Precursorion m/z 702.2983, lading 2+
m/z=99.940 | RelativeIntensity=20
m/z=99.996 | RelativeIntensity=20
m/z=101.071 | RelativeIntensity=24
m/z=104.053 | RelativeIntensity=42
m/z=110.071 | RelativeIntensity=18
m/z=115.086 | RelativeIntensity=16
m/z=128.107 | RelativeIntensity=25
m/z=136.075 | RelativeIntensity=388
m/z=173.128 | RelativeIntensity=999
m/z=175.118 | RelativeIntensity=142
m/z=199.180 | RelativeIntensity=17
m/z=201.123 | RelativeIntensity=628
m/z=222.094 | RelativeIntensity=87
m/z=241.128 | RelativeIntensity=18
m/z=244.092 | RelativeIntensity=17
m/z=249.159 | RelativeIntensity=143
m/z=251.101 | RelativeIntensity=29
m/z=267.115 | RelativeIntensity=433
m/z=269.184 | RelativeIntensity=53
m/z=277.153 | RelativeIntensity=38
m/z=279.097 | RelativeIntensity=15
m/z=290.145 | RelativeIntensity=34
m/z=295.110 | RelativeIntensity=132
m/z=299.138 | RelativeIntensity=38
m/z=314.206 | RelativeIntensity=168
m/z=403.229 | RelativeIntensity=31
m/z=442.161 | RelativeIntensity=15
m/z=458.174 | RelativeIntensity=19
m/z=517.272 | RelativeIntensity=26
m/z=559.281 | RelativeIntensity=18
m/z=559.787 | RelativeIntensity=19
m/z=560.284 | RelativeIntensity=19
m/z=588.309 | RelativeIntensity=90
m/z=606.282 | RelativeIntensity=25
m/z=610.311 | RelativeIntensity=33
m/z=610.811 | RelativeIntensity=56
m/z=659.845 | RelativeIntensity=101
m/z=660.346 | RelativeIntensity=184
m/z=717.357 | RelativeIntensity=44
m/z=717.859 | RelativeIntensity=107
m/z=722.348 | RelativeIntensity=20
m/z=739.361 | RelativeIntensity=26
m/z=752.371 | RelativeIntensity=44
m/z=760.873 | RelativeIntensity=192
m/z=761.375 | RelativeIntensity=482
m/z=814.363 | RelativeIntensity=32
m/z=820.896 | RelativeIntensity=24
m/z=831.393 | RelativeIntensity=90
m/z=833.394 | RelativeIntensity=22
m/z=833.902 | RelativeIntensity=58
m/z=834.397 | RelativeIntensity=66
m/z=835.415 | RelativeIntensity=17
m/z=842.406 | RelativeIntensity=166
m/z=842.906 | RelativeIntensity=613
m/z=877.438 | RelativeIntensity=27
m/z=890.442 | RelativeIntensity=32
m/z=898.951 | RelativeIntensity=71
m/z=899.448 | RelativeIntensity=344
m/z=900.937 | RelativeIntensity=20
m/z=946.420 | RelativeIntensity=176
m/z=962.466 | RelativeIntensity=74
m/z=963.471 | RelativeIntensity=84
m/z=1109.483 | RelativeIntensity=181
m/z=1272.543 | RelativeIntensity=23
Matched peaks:
a2	267.115
Imm-Y	136.075
y9	1109.483
y8	946.420
y1	175.118
b2	295.110
y5	588.309
y7	831.393
Imm-M	104.053
y2	290.145
y7-NH3	814.363
y3	403.229
y4	517.272
Imm-Q	101.071
y10	1272.543
b3	458.174
internal YYD	442.161
Suggested sequence: MYYDQDANLDR
Probability: 99%
Calculated monoisotopic mass: 1402.5823 Da; Mass error: -0.2 ppm; Bond coverage: 9 of 10; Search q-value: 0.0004

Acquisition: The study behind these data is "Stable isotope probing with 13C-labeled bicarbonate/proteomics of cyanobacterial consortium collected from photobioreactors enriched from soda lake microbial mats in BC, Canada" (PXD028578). Taxonomy: Phormidium sp. OSCR. Stable isotope probing with 13C-bicarbonate combined with metaproteomics was used to follow carbon transfer from the cyanobacterium Candidatus Phormidium alkaliphilum to heterotrophic members of an alkaliphilic soda-lake consortium. Cultures from a stirred photobioreactor received 2% 13C bicarbonate under a 16:8 h light:dark cycle. Samples were taken initially and at the end of each day and night over two days. Sample conditions: material: cell pellet; treatment: 13C-bicarbonate (2% 13C); setting: stirred photobioreactor, 16:8 h light:dark. Digestion was done with trypsin. Acquisition details: instrument Q Exactive, fragmentation HCD.